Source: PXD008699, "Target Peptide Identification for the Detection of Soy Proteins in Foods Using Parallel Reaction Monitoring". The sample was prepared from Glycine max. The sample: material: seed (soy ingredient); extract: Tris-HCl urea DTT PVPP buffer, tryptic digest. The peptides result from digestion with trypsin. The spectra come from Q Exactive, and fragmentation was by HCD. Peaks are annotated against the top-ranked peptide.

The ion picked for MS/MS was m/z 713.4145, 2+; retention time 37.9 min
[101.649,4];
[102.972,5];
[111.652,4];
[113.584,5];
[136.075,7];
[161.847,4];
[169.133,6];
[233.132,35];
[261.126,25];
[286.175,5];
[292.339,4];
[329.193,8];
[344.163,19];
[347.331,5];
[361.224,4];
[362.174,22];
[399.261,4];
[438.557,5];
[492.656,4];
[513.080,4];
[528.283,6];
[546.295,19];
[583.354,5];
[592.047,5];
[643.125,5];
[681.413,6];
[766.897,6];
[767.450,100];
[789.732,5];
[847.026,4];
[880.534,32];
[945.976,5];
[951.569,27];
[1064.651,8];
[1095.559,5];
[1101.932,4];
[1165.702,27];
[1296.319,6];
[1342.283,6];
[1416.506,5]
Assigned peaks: 233.132 [a(2)]; 261.126 [b(2)]; 286.175 [int(TLA)]; 329.193 [y(3)]; 344.163 [b(3)-H2O]; 362.174 [b(3)]; 399.261 [int(ITLA)]; 528.283 [b(5)-H2O]; 546.295 [b(5)]; 583.354 [y(11)^2]; 681.413 [parent-CH4SO^2]; 767.450 [y(7)]; 880.534 [y(8)]; 951.569 [y(9)]; 1064.651 [y(10)]; 1165.702 [y(11)]
First choice: M[Oxidation]ITLAIPVNKPGR (near certain, 99%)
Chemical formula: C63H112N18O17S
Calculated monoisotopic mass: 1424.8174 Da
Share of listed intensity explained: 75%
Cleavages seen: 6 of 12
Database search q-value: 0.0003
Measured neutral mass: 1424.814 Da
Residues whose order the peaks leave open: M1-I2, P7-K10, P11-R13